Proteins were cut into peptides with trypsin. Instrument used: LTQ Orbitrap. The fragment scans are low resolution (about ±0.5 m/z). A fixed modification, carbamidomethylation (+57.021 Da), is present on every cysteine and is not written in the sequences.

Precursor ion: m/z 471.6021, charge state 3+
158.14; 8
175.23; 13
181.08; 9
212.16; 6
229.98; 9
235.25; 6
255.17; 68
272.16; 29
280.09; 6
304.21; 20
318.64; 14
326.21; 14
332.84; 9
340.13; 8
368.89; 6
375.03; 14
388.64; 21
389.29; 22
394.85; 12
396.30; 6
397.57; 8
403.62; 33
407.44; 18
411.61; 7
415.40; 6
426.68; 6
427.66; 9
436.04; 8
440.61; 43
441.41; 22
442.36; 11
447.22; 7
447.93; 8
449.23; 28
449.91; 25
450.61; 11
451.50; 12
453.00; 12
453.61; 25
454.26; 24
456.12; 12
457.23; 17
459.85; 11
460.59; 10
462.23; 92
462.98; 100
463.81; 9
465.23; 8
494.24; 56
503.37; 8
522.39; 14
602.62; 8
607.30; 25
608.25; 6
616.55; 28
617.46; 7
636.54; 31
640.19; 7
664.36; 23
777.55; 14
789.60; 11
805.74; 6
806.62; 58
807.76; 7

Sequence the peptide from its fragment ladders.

The precursor at m/z 471.6021 with charge 3+ has a neutral mass of 1411.784 Da.

y series, C-terminal residue first, counted from water plus a proton (19.018):
y? 181.08: +162.06 = a gap of unknown composition
y? 407.44: +226.36 = perhaps E + P, or L/I + L/I (order unknown)
y? 522.39: +114.95 = D
y? 636.54: +114.15 = N
y? 806.62: +170.08 = perhaps A + V, or G + L/I (order unknown)
What is left from the last y ion to MH+: 606.17 = a gap of unknown composition

b series, N-terminal end first, starting from the mass of a proton (1.007):
b? 494.24: +493.23 = a gap of unknown composition
b? 607.30: +113.06 = L/I
b? 664.36: +57.06 = G
b? 777.55: +113.19 = L/I

These steps get as far as <493.23>LGLND<226.36><162.06>, leaving the gaps open. L stands for leucine or isoleucine, which have the same mass.

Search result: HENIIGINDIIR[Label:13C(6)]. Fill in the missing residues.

- HENI: calculated 493.228, observed 493.23
- II: calculated 226.168, observed 226.36
- R[Label:13C(6)]: calculated 162.121, observed 162.06
The whole peptide comes to 1411.788 Da, against 1411.784 measured.

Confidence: very high, 99%
Explained peaks:
181.08 y1
407.44 y3
522.39 y4
636.54 y5
806.62 y7
403.62 y7 2+
460.59 y8 2+
494.24 b4
607.30 b5
304.21 b5 2+
664.36 b6
332.84 b6 2+
777.55 b7
389.29 b7 2+ or y3-H2O
608.25 b5 13C
807.76 y7 13C